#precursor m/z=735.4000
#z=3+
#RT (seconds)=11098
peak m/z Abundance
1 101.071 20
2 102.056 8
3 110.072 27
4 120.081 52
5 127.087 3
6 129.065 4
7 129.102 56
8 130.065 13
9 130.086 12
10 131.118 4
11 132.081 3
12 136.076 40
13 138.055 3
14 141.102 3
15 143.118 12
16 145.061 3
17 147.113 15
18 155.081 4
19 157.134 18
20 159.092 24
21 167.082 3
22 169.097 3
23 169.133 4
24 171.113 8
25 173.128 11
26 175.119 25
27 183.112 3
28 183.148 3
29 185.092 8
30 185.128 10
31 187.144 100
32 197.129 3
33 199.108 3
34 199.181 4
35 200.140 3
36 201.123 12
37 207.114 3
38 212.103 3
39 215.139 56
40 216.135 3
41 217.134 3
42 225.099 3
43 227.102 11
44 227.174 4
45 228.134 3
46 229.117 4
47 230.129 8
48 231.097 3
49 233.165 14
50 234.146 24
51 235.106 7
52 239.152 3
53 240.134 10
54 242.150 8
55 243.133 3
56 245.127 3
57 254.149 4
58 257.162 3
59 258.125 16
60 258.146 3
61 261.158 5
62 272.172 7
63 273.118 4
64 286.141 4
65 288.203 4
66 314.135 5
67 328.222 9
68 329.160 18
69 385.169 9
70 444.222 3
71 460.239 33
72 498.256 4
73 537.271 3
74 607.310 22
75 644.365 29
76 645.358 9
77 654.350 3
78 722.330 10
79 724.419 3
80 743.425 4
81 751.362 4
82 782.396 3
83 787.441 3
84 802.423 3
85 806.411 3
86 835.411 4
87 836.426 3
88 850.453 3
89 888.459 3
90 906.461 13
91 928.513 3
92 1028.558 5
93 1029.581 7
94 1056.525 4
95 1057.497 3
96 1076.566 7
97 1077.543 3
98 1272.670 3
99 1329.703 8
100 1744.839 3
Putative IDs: {"TLLFSGQKGPVGLAIDFPESK": "90%"}
Elemental formula: C102H162N24O30
Theoretical neutral mass: 2203.1889 Da
Error: -4.8 ppm
Share of listed intensity explained: 49%
Backbone bonds with an ion: 13 of 20
Species: Homo sapiens
Precursor neutral mass: 2203.178 Da
Residues whose order the peaks leave open: T1-L2, F4-K8, G12-L13, P18-E19
Ion assignments: y1 +K (147.113), y2 +S (234.146), y4 +PE (460.239), y5 +F (607.310), y6 +D (722.330), y7 +I (835.411), y8 +A (906.461), y10 +GL (1076.566), y12 +PV (1272.670), y13 +G (1329.703), b2 +TL (215.139), b3 +L (328.222), b10 (1029.581), y1-H2O (129.102), y1-NH3 (130.086), y2-H2O (216.135), y8-H2O (888.459), b2-H2O (197.129), a2 (187.144), internal GLA (242.150), internal GPV (254.149), internal SGQ (273.118), internal PES (314.135), immonium Q (101.071), immonium E (102.056), immonium F (120.081)

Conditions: The sample was obtained from Homo sapiens. Experimental condition: material: fibroblast cells; treatment: interleukin 1-beta; extract: nuclear protein fraction; method: data-dependent LC-MS/MS, Q Exactive, label-free. The protein sample was treated with trypsin for digestion. Tandem mass spectra were obtained by HCD.